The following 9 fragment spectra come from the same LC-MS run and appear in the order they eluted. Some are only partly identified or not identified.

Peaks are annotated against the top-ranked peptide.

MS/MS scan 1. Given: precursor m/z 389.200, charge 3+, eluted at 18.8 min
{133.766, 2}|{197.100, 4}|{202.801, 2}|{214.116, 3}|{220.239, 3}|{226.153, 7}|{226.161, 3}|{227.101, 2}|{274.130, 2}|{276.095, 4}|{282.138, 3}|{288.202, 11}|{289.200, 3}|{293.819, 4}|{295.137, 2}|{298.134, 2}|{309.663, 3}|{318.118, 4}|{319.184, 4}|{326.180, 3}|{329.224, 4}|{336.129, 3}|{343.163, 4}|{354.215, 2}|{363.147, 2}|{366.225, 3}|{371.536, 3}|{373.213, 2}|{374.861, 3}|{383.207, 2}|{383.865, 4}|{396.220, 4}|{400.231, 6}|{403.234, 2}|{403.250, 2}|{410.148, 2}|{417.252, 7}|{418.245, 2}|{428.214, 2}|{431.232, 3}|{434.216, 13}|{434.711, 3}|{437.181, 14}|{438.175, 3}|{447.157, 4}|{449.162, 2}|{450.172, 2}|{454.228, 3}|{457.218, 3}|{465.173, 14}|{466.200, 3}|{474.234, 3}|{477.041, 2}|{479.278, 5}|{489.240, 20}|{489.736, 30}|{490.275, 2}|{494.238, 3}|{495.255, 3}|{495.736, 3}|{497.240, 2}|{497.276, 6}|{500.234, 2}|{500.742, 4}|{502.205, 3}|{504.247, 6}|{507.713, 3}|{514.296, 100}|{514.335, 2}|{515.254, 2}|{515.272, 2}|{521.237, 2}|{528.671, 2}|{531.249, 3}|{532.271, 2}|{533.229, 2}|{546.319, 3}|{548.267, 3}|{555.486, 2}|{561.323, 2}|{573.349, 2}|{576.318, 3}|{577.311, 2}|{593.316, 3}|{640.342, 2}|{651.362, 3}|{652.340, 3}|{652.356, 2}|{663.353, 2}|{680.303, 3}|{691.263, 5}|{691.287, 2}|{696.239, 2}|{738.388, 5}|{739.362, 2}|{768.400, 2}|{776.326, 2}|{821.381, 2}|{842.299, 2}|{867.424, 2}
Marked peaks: y4+ 514.296, y8-NH3++ 489.736, y8-H2O++ 489.240, y7++ 434.216, y2+ 288.202, y3+ 417.252, y4-NH3+ 497.276, y6+ 738.388, y5++ 326.180, y5+ 651.362, b4+ 515.254, p-H2O+++ 383.207, int. PE 227.101, b3+ 428.214, b4-H2O+ 497.240, y7+ 867.424
Proposed peptide: (cam)-IQESHPELR (prob. 75%)

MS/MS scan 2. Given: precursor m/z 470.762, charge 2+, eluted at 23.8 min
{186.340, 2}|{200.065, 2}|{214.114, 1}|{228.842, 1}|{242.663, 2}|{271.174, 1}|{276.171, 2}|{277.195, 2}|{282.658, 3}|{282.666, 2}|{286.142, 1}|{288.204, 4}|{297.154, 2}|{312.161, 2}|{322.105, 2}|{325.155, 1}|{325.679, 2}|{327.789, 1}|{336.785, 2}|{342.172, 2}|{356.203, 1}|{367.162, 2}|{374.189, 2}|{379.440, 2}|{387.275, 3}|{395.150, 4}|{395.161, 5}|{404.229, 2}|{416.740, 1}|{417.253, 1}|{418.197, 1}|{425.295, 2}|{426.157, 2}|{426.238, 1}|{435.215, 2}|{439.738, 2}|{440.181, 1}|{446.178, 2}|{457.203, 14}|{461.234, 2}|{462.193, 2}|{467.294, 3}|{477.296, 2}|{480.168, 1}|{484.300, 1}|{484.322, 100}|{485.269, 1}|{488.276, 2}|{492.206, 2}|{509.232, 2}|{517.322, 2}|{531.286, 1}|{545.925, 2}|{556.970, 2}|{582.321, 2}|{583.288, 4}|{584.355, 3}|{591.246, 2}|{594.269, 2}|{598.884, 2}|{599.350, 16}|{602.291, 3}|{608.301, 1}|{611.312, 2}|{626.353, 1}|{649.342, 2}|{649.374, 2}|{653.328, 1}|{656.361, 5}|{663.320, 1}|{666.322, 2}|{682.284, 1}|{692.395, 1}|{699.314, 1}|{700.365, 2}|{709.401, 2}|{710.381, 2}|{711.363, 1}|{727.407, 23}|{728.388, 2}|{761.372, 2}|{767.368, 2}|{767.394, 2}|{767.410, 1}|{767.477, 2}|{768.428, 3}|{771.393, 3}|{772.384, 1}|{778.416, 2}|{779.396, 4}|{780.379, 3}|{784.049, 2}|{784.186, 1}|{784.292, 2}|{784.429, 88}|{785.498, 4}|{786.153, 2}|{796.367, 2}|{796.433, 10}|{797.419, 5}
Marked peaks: y4+ 484.322, y7+ 784.429, y6+ 727.407, y5+ 599.350, b4+ 457.203, y2+ 288.204, y3+ 387.275, y4-NH3+ 467.294, b3+ 342.172, y4++ 242.663, y5-NH3+ 582.321, y6-H2O+ 709.401, y6-NH3+ 710.381, y2-NH3+ 271.174, y7-NH3+ 767.410, b4-NH3+ 440.181, b6+ 653.328, b3-NH3+ 325.155
Proposed peptide: (cam)-VGQDPVLR (prob. 85%)
From protein: Single-stranded DNA-binding protein, mitochondrial (SSBP1, Q04837); Species: Homo sapiens; Residues whose order the peaks leave open: L7-R8

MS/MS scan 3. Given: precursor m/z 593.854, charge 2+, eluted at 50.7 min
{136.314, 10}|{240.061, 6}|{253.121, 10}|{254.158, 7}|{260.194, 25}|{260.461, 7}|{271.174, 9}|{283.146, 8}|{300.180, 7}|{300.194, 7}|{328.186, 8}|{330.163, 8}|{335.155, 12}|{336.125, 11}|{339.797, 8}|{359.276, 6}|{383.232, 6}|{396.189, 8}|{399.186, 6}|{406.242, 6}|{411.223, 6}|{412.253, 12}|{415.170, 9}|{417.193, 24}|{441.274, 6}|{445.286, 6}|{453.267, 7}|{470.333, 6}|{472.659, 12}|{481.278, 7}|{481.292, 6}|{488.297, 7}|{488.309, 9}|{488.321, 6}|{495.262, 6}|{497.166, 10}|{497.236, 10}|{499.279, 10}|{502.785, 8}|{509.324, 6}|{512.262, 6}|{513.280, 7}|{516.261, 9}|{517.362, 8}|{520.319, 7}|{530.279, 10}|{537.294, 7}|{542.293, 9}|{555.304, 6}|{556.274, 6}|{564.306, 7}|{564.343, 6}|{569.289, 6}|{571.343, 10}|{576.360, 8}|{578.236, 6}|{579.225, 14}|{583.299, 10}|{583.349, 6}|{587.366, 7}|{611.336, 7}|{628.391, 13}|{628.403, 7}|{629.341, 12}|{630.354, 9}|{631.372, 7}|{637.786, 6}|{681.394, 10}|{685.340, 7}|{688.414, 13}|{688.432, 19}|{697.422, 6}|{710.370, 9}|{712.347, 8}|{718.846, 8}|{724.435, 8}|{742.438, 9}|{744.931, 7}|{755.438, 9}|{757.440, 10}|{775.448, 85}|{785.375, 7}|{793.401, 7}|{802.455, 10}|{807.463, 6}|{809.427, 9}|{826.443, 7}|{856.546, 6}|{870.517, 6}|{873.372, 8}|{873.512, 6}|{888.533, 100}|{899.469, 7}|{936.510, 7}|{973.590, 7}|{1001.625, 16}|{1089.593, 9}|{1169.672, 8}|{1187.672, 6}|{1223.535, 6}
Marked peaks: y8+ 888.533, y7+ 775.448, y2+ 260.194, int. STVE 417.193, y6+ 688.432, y9+ 1001.625, b4+ 412.253, b5+ 499.279, y7-H2O+ 757.440, b7-H2O+ 681.394, y4+ 488.309, a3+ 271.174, int. VEV 328.186, int. TVE 330.163, b5-H2O+ 481.278, y5+ 587.366, y8-H2O+ 870.517
Proposed peptide: (cam)-AGIISTVEVLK (prob. 75%)

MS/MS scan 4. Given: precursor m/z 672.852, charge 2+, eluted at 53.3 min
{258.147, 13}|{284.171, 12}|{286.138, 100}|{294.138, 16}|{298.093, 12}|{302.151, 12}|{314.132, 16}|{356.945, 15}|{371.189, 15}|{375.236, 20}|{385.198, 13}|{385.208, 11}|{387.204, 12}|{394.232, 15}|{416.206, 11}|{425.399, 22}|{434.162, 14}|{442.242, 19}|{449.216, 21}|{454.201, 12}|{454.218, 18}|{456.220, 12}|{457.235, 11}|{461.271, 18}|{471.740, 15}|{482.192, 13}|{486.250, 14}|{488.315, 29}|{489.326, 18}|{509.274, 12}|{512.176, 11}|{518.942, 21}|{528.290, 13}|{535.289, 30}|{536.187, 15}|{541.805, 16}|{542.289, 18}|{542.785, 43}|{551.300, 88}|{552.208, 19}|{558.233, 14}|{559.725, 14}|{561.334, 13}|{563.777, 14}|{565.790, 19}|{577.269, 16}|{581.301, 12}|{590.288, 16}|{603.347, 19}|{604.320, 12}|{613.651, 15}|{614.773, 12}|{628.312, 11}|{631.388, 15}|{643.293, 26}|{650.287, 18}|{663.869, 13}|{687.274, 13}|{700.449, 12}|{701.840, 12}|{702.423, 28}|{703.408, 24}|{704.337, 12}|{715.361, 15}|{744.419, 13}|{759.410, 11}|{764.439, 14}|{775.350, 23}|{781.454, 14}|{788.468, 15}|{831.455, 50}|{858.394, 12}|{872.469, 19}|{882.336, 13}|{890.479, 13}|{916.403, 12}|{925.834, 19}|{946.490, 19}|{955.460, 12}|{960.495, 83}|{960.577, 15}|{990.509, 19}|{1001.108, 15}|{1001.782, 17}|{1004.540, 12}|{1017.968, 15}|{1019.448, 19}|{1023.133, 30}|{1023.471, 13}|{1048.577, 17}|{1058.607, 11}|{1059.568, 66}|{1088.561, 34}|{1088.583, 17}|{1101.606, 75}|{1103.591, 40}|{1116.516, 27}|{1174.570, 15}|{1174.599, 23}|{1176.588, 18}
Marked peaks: b2+ 286.138, y8+ 960.495, y9+ 1059.568, y7+ 831.455, y4+ 488.315, y6+ 702.423, b5+ 643.293, y10+ 1174.599, y3+ 375.236, y5+ 603.347, y8-H2O++ 471.740, a2+ 258.147, b3+ 385.208
Proposed peptide: (cam)-LDVEEVDLSLR (prob. 85%)
From protein: Gem-associated protein 4 (GEMIN4, P57678); Species: Homo sapiens; Residues whose order the peaks leave open: S9-R11

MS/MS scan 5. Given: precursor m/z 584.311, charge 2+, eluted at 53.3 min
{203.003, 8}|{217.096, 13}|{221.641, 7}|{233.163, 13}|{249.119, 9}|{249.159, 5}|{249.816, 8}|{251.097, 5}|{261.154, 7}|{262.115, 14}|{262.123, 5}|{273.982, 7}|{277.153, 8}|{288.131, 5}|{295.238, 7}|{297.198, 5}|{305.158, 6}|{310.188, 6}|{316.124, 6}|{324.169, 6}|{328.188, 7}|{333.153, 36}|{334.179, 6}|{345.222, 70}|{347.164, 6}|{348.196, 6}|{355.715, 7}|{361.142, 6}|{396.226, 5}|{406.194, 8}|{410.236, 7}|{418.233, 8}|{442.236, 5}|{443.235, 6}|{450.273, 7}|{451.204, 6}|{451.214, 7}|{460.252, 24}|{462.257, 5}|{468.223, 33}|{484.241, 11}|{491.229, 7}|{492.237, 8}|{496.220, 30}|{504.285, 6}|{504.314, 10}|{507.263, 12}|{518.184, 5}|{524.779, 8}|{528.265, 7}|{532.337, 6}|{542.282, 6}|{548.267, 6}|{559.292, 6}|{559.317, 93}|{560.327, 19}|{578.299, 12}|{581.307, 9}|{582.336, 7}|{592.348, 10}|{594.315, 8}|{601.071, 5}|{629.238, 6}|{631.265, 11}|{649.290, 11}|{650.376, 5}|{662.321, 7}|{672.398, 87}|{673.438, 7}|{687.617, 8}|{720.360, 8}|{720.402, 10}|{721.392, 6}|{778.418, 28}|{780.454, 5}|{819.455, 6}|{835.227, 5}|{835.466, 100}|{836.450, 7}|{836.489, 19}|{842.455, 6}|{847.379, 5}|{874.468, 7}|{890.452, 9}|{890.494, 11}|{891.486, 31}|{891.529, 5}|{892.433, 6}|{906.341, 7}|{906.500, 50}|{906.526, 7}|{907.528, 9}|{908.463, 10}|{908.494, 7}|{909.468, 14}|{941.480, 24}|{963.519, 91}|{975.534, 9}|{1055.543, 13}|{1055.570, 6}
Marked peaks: y7+ 835.466, y5+ 559.317, y9+ 963.519, y6+ 672.398, y3+ 345.222, y8+ 906.500, b3+ 333.153, a4+ 468.223, b4+ 496.220, y4+ 460.252, b2+ 262.115, y7++ 418.233, int. YI 277.153, y6-NH3++ 328.188, a3+ 305.158, y5-NH3+ 542.282, int. YI-CO 249.159, y4-H2O+ 442.236
Proposed peptide: (cam)-FGAYIVDGLR (prob. 90%)
Residues whose order the peaks leave open: G8-R10

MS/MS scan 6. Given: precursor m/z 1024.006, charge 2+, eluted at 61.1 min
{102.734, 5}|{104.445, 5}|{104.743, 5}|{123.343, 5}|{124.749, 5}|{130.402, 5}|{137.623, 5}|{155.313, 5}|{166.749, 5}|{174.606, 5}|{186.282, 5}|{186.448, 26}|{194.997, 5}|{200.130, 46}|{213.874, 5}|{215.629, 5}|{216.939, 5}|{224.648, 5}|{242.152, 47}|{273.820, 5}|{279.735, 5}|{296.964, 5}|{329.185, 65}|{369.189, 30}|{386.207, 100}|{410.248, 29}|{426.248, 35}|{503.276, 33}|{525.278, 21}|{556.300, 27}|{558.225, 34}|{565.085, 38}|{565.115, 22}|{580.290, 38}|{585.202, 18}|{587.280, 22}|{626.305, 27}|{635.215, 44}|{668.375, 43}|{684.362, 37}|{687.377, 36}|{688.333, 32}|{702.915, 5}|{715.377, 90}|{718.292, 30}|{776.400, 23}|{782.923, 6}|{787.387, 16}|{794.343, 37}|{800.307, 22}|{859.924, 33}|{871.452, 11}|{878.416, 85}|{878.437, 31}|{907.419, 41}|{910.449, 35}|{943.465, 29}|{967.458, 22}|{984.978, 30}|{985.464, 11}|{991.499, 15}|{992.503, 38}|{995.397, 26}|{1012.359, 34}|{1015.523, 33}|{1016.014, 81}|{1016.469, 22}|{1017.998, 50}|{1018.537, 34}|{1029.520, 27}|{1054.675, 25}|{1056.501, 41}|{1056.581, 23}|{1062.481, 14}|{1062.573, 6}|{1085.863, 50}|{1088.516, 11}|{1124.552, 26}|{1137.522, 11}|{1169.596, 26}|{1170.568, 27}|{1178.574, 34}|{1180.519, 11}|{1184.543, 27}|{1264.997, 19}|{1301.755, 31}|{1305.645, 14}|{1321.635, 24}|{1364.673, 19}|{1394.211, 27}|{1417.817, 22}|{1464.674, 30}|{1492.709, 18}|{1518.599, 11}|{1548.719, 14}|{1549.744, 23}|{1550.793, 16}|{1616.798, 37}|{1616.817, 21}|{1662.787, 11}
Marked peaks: y3+ 386.207, y6+ 715.377, b3+ 329.185, b9+ 1056.501, y10-H2O++ 580.290, b6+ 684.362, y15++ 910.449, int. QQWD 558.225, y14++ 859.924, y7+ 878.437, y3-NH3+ 369.189, b5+ 556.300, b10+ 1169.596, b8-H2O+ 967.458, y8+ 991.499, b13+ 1548.719, b8+ 985.464, y9+ 1062.573
Proposed peptide: (cam)-GLTVQQWDALYTDLPNR (prob. 65%)

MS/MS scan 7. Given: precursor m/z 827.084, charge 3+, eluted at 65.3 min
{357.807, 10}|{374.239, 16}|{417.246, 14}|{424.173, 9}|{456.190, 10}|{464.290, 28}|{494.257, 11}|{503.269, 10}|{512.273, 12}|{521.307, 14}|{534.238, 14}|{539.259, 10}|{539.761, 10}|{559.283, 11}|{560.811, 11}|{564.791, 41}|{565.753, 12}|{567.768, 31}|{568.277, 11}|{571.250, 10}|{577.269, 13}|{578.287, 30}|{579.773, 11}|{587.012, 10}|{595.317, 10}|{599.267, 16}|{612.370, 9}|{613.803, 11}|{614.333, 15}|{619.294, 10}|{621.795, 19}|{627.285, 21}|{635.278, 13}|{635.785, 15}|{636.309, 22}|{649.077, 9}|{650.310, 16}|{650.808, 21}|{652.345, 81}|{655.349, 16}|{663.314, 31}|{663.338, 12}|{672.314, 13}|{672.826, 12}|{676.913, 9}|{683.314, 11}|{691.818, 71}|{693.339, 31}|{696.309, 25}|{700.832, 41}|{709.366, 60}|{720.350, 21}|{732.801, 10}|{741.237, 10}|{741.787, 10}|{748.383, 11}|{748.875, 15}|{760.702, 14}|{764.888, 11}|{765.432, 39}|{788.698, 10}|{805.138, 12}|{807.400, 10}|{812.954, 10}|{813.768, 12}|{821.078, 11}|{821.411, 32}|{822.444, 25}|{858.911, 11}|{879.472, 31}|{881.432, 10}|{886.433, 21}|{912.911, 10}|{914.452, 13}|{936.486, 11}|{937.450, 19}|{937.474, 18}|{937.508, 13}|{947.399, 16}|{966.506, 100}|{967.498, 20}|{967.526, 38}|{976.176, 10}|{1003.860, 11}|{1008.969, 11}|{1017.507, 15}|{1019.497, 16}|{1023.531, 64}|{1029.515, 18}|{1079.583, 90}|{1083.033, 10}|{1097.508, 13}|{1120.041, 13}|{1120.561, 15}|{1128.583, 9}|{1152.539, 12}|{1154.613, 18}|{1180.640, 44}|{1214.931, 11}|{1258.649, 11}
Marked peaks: -
Proposed peptide: no reliable match

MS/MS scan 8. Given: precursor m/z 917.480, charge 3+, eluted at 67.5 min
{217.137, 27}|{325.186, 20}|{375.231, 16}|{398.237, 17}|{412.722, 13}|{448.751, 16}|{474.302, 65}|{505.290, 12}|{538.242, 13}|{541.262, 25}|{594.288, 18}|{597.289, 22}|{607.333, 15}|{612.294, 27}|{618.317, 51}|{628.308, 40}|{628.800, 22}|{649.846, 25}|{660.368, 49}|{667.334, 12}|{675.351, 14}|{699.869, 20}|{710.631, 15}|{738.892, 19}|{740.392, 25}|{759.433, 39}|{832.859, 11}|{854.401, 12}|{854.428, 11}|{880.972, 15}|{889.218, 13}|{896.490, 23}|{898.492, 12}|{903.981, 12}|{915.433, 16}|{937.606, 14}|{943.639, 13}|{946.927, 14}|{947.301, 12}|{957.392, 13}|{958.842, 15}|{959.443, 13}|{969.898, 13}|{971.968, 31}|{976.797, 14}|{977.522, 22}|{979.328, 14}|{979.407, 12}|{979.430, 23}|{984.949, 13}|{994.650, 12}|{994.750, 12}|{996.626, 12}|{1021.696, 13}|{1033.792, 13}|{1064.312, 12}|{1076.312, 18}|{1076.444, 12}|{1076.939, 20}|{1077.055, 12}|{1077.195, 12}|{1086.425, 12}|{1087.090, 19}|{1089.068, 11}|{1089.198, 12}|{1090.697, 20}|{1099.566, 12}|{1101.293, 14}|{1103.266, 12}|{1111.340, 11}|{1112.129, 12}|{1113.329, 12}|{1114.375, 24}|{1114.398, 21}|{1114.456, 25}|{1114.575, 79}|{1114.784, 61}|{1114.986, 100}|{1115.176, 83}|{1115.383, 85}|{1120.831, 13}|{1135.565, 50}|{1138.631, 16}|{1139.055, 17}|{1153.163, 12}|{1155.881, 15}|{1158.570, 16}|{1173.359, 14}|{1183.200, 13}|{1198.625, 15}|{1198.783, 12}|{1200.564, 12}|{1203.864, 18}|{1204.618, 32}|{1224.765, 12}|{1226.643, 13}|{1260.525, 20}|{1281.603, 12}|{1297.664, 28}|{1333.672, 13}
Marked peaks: y4+ 474.302, y6+ 660.368, b11++ 628.308, y7+ 759.433, y12+ 1297.664, y8+ 896.490, b21++ 1139.055, y8++ 448.751, y3+ 375.231, y9++ 505.290
Proposed peptide: (cam)-VQAERPDTMLGVVC(cam)GALHVADVSLR (prob. 40%)

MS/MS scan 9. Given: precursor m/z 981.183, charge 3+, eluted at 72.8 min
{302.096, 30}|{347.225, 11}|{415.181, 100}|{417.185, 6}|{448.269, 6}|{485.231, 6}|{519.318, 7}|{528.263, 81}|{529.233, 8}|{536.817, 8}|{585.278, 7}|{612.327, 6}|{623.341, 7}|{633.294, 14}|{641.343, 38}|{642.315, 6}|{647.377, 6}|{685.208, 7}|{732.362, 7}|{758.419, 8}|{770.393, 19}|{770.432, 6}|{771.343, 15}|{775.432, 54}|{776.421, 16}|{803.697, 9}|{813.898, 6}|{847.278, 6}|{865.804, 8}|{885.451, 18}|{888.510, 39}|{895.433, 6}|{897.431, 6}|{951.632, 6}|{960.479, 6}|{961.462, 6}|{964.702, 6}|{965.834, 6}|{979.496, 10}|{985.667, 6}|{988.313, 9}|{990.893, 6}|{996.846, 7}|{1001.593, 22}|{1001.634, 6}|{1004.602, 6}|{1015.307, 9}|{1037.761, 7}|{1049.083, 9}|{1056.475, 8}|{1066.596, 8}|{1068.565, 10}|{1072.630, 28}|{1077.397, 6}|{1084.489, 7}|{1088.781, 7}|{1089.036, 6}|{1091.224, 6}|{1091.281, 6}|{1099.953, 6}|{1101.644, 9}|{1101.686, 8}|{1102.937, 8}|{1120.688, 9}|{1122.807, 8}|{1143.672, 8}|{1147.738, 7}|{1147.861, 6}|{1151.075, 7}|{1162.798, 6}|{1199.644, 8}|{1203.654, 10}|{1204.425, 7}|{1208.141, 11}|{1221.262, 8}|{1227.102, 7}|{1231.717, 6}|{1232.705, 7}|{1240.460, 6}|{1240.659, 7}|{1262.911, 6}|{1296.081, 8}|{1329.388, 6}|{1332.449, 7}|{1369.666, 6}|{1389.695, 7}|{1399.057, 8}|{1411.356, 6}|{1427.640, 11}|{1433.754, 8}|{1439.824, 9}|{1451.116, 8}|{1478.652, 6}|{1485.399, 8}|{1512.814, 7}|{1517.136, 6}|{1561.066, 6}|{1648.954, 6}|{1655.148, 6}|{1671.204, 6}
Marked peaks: b3+ 415.181, b4+ 528.263, y7+ 775.432, y8+ 888.510, b5+ 641.343, b2+ 302.096, y10+ 1072.630, y9+ 1001.593, b6+ 770.393, y3+ 347.225, y20-H2O++ 1049.083, y10++ 536.817, b9+ 1056.475, y11+ 1143.672, y7-NH3+ 758.419, y5+ 519.318, y15-H2O+ 1512.814, y22++ 1151.075, b5-H2O+ 623.341, y4+ 448.269, y6+ 647.377
Proposed peptide: (cam)-DELILEGNDIELVSNSAALIQQATTVK (prob. 75%)

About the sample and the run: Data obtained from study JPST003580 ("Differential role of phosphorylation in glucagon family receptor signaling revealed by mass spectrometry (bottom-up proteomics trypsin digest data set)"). The sample material stems from Homo sapiens. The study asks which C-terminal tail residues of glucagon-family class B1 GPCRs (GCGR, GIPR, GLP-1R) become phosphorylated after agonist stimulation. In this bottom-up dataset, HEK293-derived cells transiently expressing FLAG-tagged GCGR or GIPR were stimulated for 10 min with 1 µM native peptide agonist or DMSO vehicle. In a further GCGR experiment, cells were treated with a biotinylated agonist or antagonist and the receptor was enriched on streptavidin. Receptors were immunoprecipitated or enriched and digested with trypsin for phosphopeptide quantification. The sample: strain: FreeStyle 293-F; material: cells; treatment: vehicle (DMSO); time: 10 min. Enzyme used for proteolysis: trypsin.